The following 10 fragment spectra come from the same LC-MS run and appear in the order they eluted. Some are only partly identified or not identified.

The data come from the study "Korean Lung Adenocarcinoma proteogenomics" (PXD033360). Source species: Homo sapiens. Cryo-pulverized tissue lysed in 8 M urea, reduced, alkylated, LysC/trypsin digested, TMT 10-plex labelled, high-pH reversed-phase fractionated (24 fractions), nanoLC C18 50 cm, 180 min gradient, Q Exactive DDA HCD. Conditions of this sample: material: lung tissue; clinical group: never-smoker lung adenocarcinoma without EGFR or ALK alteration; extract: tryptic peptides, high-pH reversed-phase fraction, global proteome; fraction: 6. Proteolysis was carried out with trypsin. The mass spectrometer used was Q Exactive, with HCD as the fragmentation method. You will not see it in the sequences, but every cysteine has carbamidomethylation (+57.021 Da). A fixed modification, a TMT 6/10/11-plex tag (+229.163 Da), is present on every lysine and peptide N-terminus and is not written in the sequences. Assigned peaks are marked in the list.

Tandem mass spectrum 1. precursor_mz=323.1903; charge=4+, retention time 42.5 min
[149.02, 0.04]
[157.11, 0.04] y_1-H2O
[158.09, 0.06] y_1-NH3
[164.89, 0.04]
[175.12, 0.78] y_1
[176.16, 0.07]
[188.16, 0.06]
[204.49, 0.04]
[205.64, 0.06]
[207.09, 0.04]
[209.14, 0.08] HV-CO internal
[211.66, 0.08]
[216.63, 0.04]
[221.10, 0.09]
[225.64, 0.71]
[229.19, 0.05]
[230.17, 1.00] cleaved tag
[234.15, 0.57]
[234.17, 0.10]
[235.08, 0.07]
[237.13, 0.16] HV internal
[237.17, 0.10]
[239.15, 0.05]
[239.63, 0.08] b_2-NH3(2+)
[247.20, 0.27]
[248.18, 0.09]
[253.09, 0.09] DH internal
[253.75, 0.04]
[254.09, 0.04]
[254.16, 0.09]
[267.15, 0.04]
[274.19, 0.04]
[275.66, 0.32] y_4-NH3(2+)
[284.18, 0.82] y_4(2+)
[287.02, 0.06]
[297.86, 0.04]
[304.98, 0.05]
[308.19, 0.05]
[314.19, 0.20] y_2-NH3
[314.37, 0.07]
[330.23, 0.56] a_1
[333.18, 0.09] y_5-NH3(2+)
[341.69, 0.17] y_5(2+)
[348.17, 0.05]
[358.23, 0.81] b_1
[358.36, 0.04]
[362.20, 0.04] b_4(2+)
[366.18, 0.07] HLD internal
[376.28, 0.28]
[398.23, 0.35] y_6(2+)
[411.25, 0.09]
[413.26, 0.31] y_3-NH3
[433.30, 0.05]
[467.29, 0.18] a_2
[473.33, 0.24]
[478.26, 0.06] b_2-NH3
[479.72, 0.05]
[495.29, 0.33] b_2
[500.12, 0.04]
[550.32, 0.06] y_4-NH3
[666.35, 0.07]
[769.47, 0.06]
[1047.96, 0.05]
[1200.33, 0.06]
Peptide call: QHLDHVRR (very likely, 90%)
Precursor mass error: +0.4 ppm
Matched intensity: 61%

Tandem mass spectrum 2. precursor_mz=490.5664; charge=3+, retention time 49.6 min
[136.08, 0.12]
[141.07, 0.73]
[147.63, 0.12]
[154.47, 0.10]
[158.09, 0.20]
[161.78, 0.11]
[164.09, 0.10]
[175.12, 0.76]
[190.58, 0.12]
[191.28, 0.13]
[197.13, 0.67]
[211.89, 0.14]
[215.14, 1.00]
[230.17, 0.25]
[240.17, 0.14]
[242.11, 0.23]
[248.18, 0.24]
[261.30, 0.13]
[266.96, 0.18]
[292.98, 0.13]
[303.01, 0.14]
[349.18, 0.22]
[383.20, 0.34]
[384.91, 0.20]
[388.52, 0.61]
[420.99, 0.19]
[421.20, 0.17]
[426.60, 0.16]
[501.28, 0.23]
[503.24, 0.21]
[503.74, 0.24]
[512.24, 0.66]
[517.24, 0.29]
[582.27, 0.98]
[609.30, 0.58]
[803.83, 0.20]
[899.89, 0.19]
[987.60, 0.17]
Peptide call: no peptide assigned

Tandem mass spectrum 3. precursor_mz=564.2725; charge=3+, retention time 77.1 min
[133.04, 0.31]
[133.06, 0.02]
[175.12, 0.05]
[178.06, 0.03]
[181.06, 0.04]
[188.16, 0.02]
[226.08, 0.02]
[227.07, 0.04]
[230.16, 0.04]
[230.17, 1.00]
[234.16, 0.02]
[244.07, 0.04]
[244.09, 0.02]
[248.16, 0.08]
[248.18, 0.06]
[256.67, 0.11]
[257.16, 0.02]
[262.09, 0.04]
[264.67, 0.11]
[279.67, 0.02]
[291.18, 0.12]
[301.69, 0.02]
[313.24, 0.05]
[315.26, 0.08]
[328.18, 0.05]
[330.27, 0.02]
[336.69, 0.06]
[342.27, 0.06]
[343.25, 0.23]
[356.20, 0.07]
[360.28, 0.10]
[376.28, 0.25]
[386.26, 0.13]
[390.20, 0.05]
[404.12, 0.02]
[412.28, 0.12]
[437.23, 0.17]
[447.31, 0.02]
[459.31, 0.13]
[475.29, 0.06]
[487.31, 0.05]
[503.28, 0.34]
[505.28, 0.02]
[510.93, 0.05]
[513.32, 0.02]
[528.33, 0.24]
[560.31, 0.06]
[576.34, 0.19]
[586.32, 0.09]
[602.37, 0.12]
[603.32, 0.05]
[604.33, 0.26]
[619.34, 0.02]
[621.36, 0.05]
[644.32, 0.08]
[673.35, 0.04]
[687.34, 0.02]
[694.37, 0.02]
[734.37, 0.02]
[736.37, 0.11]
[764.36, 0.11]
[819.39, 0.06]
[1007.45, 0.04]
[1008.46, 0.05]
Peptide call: not identified

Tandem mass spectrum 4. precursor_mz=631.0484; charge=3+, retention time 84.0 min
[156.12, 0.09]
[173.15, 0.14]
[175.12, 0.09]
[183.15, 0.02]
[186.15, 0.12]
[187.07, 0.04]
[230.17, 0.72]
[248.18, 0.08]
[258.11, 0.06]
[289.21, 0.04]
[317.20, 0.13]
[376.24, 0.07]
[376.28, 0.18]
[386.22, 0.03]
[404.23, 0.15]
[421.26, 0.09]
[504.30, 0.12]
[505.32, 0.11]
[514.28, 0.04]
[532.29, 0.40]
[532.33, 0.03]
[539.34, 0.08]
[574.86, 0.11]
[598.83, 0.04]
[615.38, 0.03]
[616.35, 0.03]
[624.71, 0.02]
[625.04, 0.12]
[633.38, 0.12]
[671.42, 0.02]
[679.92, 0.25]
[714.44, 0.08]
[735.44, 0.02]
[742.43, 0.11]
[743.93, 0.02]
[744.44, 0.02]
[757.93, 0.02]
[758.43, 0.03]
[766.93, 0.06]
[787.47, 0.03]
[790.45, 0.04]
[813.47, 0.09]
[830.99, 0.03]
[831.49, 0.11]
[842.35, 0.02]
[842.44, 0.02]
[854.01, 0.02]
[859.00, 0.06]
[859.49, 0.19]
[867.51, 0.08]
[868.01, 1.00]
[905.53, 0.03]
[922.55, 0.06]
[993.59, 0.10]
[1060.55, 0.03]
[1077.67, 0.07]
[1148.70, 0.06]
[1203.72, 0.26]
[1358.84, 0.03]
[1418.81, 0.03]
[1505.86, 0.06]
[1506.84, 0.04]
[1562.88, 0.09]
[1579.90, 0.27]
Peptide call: unassigned

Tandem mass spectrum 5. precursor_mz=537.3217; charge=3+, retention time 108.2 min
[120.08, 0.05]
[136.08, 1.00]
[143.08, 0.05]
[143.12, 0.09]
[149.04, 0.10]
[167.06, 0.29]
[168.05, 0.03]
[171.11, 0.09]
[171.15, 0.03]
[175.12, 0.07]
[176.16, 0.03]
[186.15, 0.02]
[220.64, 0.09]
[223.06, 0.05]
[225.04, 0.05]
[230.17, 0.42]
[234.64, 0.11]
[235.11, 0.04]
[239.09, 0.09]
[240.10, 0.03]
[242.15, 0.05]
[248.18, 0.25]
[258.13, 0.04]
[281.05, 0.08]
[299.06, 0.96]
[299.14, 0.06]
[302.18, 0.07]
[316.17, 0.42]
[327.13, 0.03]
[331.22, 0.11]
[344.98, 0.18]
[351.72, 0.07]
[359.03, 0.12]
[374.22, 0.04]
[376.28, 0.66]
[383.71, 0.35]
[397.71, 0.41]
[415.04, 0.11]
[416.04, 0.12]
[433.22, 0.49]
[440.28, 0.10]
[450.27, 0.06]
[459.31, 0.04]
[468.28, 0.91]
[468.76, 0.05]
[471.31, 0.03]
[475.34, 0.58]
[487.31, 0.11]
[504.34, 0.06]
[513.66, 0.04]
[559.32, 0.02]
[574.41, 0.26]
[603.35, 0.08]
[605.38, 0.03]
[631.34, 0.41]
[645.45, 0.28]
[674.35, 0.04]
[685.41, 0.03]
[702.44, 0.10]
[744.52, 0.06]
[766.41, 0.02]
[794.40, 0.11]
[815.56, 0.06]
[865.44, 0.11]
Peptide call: unknown

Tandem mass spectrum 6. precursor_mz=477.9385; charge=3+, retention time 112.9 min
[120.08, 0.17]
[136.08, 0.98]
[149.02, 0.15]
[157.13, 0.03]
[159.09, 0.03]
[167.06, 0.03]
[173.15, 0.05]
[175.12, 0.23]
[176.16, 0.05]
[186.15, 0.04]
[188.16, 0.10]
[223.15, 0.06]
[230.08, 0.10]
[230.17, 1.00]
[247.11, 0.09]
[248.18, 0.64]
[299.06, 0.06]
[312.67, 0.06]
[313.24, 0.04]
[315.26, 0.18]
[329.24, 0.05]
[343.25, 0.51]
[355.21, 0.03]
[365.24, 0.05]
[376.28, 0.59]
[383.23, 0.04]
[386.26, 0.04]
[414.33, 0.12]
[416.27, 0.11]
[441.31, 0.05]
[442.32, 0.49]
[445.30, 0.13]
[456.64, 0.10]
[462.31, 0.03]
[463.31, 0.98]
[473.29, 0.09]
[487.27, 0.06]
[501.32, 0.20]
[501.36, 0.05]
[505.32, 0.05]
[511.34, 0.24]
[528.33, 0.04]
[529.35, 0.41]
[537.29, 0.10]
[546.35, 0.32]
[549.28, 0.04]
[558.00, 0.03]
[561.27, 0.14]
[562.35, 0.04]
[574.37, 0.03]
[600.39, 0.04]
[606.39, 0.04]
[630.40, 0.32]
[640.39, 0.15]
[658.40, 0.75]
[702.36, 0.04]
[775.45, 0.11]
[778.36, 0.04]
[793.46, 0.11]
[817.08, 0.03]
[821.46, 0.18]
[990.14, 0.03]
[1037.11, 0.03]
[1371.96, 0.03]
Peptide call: not identified

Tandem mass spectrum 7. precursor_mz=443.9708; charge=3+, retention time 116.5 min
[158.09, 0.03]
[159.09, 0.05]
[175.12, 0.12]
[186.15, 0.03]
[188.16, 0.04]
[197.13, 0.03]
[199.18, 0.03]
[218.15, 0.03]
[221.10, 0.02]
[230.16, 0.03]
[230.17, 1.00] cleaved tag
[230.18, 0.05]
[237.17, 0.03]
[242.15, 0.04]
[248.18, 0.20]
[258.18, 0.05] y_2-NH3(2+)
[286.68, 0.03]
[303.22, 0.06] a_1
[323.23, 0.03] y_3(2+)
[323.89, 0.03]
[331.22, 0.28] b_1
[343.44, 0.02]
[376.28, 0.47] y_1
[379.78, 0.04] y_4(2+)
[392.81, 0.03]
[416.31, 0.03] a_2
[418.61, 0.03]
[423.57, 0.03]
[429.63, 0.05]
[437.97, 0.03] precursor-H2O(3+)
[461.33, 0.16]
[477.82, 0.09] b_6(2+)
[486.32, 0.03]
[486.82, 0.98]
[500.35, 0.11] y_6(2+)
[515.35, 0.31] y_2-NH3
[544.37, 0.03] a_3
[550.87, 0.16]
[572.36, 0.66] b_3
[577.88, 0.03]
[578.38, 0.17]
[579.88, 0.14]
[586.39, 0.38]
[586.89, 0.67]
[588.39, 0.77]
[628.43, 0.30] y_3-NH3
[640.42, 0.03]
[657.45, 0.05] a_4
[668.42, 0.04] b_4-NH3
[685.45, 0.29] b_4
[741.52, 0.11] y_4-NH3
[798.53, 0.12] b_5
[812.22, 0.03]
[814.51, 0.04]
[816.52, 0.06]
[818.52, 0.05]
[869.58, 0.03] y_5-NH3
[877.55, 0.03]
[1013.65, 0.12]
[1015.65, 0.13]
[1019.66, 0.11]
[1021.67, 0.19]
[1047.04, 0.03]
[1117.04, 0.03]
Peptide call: TLQLLRK (likely, 65%) or TIQLLRK (long shot, 10%)

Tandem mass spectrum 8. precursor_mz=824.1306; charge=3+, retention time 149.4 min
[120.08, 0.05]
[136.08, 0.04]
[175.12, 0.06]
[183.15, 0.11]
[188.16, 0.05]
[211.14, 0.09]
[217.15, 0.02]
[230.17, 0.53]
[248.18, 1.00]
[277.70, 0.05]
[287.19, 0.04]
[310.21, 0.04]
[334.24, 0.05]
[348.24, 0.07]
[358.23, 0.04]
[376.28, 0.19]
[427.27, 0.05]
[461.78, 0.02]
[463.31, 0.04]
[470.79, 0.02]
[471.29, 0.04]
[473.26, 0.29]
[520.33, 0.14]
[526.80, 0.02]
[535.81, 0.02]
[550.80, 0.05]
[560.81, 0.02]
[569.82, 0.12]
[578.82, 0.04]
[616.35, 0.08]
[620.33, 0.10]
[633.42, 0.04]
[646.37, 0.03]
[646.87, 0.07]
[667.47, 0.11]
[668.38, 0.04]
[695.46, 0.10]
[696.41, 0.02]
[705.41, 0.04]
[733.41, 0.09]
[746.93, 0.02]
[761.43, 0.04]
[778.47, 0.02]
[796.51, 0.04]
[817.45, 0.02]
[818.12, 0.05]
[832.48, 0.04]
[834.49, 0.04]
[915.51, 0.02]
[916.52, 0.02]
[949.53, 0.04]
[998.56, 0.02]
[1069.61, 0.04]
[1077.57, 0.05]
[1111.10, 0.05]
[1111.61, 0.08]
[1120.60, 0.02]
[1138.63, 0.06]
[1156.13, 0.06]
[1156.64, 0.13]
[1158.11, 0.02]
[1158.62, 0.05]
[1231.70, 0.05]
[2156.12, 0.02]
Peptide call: unidentified

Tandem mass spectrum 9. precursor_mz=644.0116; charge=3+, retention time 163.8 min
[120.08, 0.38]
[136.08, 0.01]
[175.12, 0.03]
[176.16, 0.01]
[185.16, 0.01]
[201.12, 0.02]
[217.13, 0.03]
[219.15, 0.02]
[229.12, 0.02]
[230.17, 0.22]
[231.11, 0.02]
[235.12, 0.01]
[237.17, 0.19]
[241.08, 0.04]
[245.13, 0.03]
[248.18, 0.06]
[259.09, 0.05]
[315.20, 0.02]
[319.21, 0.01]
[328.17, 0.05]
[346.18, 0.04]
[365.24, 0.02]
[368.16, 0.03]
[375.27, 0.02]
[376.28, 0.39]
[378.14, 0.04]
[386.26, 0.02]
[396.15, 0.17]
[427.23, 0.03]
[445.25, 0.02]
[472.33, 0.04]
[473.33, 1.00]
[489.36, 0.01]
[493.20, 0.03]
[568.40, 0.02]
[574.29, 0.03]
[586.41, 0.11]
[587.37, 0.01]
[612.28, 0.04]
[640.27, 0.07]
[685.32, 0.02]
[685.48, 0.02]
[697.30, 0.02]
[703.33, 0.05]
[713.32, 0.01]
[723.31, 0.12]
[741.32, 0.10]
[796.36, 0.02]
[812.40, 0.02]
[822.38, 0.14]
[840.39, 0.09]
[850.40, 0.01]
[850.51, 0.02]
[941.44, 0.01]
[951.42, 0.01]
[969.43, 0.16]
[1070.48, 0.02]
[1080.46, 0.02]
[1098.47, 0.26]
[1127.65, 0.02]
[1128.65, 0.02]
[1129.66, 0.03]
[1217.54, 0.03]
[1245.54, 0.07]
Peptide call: unknown

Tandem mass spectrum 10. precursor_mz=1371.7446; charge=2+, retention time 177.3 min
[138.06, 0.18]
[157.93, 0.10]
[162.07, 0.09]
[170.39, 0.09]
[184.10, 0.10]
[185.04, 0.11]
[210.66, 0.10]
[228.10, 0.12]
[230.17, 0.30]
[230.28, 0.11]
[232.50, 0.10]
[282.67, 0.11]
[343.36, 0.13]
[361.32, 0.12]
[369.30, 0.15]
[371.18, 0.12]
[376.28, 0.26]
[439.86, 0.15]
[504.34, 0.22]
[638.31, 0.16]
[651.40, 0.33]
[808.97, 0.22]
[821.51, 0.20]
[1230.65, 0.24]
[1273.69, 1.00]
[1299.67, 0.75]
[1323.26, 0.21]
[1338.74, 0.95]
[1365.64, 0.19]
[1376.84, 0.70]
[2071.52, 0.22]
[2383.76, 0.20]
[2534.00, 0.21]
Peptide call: unidentified